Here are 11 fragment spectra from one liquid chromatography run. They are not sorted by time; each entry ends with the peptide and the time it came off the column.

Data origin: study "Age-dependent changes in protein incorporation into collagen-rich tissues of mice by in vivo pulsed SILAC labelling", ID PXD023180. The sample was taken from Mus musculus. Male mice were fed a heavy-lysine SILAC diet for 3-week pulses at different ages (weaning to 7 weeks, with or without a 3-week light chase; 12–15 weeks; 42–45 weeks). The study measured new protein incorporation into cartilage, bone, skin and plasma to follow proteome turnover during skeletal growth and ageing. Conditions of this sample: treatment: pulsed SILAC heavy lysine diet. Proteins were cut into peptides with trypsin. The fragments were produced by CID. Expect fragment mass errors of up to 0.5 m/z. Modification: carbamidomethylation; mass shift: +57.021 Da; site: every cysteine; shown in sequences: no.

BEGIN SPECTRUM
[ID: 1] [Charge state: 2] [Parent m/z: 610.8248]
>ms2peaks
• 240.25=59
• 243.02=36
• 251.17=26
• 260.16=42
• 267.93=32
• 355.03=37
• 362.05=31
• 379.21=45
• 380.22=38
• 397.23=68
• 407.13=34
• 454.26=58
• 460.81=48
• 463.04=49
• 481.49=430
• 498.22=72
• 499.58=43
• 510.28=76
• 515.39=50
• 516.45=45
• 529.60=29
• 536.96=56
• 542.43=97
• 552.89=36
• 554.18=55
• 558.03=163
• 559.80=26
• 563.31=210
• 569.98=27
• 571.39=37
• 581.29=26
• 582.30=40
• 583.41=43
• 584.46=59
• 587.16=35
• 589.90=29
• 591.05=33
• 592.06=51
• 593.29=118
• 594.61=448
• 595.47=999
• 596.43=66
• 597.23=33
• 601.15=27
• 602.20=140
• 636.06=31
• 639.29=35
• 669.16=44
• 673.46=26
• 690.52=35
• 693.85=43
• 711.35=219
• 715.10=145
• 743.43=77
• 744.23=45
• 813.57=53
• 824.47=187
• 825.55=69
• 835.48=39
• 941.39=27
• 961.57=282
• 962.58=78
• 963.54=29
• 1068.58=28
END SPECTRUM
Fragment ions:
y2 +SK(+6.02) 240.25
y4 +TL 454.26
y5 +Q 582.30
y6 +E 711.35
y7 +L 824.47
y8 +H 961.57
y8++ 481.49
b2 +MQ 260.16
b3 +H 397.23
b4 +L 510.28
b5 +E 639.29
b9 1068.58
b2-NH3 243.02
b3-H2O 379.21
y7 13C 825.55
y8 13C 962.58
Call: MQHLEQTLSK(+6.02) (high, 99%)
tR = 26.9 min

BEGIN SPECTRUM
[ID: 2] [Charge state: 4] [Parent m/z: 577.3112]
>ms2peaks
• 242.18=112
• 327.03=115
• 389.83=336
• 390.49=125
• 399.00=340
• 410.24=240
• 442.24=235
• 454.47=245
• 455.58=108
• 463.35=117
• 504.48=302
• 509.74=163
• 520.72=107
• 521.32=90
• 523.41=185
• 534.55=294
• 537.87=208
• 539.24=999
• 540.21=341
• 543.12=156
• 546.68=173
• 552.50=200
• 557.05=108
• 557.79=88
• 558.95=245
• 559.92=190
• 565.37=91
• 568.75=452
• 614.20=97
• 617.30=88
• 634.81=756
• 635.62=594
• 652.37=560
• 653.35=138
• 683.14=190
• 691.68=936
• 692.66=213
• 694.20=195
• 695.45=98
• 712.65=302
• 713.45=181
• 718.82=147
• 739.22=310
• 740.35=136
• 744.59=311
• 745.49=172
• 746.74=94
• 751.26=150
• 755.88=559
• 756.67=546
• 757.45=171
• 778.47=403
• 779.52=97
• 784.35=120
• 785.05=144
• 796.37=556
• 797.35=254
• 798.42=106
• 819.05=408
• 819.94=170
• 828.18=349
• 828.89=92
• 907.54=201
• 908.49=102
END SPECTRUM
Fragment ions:
y3 +QEK(+6.02) 410.24
y4 +E 539.24
y5 +L 652.37
y6 +S 739.22
y7 +G 796.37
y8++ +E 463.35
b12++ 691.68
b13++ +E 755.88
b13+++ 504.48
b14++ +G 784.35
b15++ +S 828.18
b15-H2O++ 819.05
y11++ or b11++ 634.81
y4 13C 540.21
y5 13C 653.35
y6 13C 740.35
y7 13C 797.35
Call: AK(+6.02)TK(+6.02)LEQQVDDLEGSLEQEK(+6.02) (high, 99%)
tR = 49.7 min

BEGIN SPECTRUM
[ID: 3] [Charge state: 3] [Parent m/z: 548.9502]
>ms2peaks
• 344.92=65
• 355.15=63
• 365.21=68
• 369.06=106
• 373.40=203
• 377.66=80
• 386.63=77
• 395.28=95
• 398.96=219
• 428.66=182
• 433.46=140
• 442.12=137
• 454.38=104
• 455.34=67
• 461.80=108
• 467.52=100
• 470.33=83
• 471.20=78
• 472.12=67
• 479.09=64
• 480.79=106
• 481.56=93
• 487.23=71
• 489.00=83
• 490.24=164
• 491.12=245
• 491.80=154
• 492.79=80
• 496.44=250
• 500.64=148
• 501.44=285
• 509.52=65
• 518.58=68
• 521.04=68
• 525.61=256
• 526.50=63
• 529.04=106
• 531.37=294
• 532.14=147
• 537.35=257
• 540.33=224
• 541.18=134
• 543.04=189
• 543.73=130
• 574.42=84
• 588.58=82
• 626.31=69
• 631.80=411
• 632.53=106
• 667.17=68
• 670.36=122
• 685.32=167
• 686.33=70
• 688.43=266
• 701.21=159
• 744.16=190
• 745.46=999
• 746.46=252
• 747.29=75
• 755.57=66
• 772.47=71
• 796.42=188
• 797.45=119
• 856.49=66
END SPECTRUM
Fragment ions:
y4 487.23
y5 +S 574.42
y7 +GG 688.43
y7++ 344.92
y8 +G 745.46
y8++ 373.40
y10++ +SQ 480.79
y12++ +SQ 588.58
y13++ +S 631.80
y15++ +SH 744.16
b7 685.32
b8 +S 772.47
b4-H2O 365.21
b7 13C 686.33
y8 13C 746.46
Call: ASSHSSQSQGGGSVTK(+6.02)K(+6.02) (high, 99%)
tR = 17.0 min

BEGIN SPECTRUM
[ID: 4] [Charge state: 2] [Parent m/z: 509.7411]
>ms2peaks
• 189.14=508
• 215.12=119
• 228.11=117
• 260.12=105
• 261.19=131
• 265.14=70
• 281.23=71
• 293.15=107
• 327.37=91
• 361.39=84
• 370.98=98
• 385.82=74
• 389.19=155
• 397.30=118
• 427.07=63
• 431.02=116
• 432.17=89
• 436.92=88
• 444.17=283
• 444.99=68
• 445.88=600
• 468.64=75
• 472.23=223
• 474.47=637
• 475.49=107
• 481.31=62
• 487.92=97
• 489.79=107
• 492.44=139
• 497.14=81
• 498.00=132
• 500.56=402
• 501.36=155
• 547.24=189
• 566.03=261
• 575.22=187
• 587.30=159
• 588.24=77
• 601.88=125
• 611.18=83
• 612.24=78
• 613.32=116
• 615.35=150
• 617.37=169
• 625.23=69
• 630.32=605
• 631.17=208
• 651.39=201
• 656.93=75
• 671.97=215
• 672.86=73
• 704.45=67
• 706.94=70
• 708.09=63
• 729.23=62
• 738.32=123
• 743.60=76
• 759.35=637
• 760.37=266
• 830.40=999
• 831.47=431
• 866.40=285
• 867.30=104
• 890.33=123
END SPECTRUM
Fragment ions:
y2 +QK(+6.02) 281.23
y3 +Y 444.17
y4 +W 630.32
y5 +E 759.35
y6 +M 890.33
y6++ 445.88
y7++ +G 474.47
b3 +AGM 260.12
b4 +E 389.19
b5 +W 575.22
b6 +Y 738.32
b7 +Q 866.40
y4-NH3 613.32
a5 547.24
p-H2O++ 500.56
y3 13C 444.99
y4 13C 631.17
y5 13C 760.37
b7 13C 867.30
Call: AGMEWYQK(+6.02) (high, 99%)
tR = 36.9 min

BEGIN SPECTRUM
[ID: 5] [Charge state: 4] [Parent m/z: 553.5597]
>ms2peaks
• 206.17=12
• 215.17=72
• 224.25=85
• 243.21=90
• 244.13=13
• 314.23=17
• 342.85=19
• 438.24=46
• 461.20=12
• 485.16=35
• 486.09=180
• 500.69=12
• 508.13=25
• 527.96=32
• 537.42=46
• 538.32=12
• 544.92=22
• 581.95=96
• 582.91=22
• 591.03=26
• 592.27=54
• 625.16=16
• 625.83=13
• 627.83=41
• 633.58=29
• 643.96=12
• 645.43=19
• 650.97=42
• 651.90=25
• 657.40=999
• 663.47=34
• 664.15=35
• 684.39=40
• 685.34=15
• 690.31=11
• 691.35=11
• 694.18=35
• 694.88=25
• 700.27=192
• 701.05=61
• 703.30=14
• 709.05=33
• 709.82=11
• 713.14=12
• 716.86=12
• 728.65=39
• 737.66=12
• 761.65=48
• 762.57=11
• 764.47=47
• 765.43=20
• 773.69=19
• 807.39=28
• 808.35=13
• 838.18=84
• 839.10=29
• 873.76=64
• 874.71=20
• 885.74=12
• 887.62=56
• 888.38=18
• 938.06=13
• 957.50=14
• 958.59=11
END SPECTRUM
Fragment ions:
y2 +AK(+6.02) 224.25
y4 +VD 438.24
y5 +V 537.42
y6 +F 684.39
y11++ 581.95
y14++ +PFD 761.65
y18+++ 657.40
y19+++ +E 700.27
b2 +IE 243.21
b14++ 764.47
b15++ +F 838.18
b16++ +V 887.62
a2 215.17
y6 13C 685.34
Call: IEAQNK(+6.02)PFDAK(+6.02)SSVFVVDAK(+6.02) (high, 99%)
tR = 40.5 min

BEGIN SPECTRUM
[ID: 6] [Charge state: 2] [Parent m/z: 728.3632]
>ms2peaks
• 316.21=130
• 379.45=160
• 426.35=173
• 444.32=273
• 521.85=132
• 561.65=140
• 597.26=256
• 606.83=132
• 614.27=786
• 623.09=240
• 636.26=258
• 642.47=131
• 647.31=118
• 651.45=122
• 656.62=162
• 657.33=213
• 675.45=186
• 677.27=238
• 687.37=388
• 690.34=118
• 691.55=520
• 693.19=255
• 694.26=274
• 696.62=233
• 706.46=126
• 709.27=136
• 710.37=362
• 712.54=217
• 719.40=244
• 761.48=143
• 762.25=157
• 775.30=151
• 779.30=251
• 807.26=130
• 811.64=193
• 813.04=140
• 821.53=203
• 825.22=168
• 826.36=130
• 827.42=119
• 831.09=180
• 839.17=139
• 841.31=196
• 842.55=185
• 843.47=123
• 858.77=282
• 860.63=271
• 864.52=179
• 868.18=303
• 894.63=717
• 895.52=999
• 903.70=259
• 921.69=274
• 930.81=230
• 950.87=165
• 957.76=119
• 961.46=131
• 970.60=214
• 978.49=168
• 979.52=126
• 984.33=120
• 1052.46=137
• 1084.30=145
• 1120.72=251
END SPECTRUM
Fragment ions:
y2 +YK(+6.02) 316.21
y3 +Q 444.32
y8 970.60
y3-H2O 426.35
b6-NH3 or y5-NH3 597.26
b6 or y5 614.27
p-H2O++ 719.40
Call: NAGNEQDLGIQYK(+6.02) (high, 98%)
tR = 35.8 min

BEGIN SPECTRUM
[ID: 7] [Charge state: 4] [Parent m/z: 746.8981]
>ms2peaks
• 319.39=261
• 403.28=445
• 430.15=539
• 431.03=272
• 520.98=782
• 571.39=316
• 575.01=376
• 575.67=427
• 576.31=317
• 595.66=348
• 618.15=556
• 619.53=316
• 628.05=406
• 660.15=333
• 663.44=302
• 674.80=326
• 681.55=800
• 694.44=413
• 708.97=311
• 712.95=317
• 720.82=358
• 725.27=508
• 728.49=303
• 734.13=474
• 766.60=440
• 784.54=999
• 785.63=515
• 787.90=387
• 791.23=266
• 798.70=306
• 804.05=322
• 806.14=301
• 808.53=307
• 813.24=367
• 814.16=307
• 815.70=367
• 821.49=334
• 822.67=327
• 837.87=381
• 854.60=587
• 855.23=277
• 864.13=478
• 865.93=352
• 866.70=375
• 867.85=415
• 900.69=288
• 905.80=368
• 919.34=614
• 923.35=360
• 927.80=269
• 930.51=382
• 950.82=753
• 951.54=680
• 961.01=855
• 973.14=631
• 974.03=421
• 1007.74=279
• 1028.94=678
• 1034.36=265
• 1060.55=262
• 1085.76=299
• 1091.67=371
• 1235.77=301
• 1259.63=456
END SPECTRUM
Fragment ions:
y6 681.55
y7 +K(+6.02) 815.70
y8 +D 930.51
y11 +AEE 1259.63
y14++ +DLQ 808.53
y15++ +D 865.93
y17++ +TL 973.14
y21+++ 804.05
b3 +K(+6.02)AL 319.39
b7 784.54
b9++ +QQ 520.98
b10++ +T 571.39
b11++ +L 628.05
b19++ 1085.76
b5 or b15+++ 576.31
b7 13C 785.63
Call: K(+6.02)ALQEAHQQTLDDLQAEEDK(+6.02)VNTLTK(+6.02) (high, 99%)
tR = 55.7 min

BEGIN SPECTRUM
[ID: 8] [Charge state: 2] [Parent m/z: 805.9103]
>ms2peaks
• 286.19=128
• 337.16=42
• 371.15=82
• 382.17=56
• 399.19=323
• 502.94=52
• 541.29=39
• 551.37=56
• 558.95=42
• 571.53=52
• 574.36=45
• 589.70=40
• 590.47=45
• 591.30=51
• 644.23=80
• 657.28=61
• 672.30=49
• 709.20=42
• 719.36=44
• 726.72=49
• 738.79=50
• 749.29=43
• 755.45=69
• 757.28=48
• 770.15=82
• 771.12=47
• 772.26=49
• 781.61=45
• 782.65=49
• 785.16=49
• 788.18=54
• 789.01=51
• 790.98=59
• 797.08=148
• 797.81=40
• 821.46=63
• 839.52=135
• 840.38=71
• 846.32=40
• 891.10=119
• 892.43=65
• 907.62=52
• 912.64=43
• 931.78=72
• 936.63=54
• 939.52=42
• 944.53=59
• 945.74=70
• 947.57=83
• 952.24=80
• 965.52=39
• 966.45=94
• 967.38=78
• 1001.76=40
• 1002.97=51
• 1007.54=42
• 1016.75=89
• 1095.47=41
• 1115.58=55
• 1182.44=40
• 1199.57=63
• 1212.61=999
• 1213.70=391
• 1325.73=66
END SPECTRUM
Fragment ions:
y9 839.52
y11 +EF 1115.58
y12 +P 1212.61
y13 +L 1325.73
b3 +NGN 286.19
b4 +L 399.19
b7 +PEF 772.26
b9 +GD 944.53
b12 +AIA 1199.57
y9-H2O 821.46
b4-NH3 382.17
b7-NH3 755.45
a4 371.15
p-H2O++ 797.08
y9 13C 840.38
y12 13C 1213.70
Call: NGNLPEFGDAIATASK(+6.02) (high, 99%)
tR = 49.8 min

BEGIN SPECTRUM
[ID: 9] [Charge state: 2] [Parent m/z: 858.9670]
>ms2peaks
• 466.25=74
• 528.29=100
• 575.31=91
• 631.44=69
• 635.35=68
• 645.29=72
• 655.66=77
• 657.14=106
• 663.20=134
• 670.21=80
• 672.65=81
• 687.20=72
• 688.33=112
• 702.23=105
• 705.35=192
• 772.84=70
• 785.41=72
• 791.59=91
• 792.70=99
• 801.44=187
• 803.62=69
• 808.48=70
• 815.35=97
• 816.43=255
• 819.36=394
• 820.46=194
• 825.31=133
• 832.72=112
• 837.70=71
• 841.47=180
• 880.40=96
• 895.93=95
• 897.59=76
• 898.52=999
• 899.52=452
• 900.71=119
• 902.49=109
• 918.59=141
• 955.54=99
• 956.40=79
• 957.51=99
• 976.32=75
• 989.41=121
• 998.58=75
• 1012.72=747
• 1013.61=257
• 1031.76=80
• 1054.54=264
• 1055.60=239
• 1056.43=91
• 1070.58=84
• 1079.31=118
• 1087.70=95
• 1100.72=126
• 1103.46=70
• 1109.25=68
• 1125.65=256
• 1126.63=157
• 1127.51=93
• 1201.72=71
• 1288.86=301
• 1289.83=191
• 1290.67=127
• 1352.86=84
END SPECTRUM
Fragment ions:
y4 528.29
y7 +ALE 841.47
y8 +N 955.54
y9 +G 1012.72
y10 +I 1125.65
y11 +Y 1288.86
b7 705.35
b6-NH3 575.31
b7-H2O 687.20
b7-NH3 688.33
y9 13C 1013.61
y10 13C 1126.63
y11 13C 1289.83
Call: GGSQVYIGNALEYVLK(+6.02) (high, 98%)
tR = 64.7 min

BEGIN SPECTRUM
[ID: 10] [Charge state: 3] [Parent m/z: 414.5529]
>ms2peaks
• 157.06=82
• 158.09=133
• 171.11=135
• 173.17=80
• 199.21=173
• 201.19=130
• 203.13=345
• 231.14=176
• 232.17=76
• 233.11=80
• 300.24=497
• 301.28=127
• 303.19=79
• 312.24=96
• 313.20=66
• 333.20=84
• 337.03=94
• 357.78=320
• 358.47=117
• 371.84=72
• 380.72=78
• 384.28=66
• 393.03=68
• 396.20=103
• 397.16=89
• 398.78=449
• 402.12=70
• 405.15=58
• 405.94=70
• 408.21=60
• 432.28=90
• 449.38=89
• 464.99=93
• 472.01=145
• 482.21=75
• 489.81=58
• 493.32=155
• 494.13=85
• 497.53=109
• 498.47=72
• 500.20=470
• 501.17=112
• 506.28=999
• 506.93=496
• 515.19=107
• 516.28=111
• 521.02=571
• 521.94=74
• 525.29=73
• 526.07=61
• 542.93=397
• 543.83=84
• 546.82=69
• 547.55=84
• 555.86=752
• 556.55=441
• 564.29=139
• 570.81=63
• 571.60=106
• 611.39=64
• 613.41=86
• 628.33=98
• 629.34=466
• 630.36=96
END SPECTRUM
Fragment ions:
y2 +FK(+6.02) 300.24
y4 +AE 500.20
y5 +I 613.41
y6++ +F 380.72
y7++ +H 449.38
y8++ +N 506.28
y9++ +V 555.86
b2 +MV 231.14
b5 +NHF 629.34
b8++ +IAE 472.01
a2 203.13
y4 13C 501.17
b5 13C 630.36
Call: MVNHFIAEFK(+6.02) (high, 99%)
tR = 42.4 min

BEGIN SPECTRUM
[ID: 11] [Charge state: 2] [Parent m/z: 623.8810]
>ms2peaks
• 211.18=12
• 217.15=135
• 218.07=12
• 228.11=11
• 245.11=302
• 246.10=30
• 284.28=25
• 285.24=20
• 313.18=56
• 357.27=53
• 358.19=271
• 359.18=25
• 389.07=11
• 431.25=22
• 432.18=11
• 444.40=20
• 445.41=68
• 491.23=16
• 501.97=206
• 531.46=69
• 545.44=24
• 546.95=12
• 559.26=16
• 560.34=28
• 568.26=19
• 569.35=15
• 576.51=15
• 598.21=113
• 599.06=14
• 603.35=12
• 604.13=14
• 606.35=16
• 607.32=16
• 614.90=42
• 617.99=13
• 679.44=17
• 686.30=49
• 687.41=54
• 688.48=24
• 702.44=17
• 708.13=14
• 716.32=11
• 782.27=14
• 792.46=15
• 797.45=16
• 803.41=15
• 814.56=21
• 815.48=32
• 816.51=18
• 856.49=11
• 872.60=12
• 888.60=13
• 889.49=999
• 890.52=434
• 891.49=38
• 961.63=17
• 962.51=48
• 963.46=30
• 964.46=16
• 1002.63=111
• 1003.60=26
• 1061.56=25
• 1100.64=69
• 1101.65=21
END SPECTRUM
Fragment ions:
y3 +PLQ 357.27
y8 889.49
y8++ 445.41
y9 +I 1002.63
y9++ 501.97
b2 +IM 245.11
b3 +I 358.19
b10 1100.64
a2 217.15
p-H2O++ 614.90
b3 13C 359.18
y9 13C 1003.60
b10 13C 1101.65
Call: IMIPLK(+6.02)TSPLQ (high, 99%)
tR = 52.8 min